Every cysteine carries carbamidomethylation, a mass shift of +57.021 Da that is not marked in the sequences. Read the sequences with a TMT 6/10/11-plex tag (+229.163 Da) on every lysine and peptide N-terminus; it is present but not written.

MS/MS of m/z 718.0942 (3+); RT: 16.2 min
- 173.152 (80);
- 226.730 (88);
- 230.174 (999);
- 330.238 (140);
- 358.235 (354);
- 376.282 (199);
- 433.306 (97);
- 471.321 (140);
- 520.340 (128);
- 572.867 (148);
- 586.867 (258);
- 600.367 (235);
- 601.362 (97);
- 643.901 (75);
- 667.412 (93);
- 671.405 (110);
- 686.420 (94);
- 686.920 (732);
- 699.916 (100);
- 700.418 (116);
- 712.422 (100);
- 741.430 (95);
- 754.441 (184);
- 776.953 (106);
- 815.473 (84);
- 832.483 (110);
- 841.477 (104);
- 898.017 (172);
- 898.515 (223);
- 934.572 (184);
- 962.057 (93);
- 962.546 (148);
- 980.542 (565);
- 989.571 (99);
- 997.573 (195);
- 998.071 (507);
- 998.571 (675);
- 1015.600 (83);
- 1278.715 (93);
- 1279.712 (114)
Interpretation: QLEASGKPESFSGK
Estimated confidence: secure
PTMs: only the fixed ones | Precursor error: +21.5 ppm | Bonds covered: 10 of 13 | Measured neutral mass: 2151.261 Da | Stretches of unproven order: S5-K7, P8-E9
Annotated peaks:
m/z 376.282: y1
m/z 433.306: y2
m/z 520.340: y3
m/z 667.412: y4
m/z 754.441: y5
m/z 980.542: y7
m/z 741.430: y10^2
m/z 776.953: y11^2
m/z 841.477: y12^2
m/z 898.017: y13^2
m/z 358.235: b1
m/z 471.321: b2
m/z 600.367: b3
m/z 671.405: b4
m/z 586.867: b7^2
m/z 699.916: b9^2
m/z 330.238: a1
m/z 712.422: p-17^3
m/z 230.174: tag ion
m/z 601.362: b3 13C
m/z 700.418: b9^2 13C
m/z 898.515: y13^2 13C

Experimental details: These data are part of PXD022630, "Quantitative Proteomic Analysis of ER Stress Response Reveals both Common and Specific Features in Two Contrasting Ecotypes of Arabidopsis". Source organism: Arabidopsis thaliana. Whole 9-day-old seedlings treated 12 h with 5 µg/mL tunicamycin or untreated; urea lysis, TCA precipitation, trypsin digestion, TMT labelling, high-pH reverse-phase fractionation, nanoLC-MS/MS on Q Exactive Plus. The sample: material: whole seedlings. The protease used was trypsin. Fragmentation: HCD.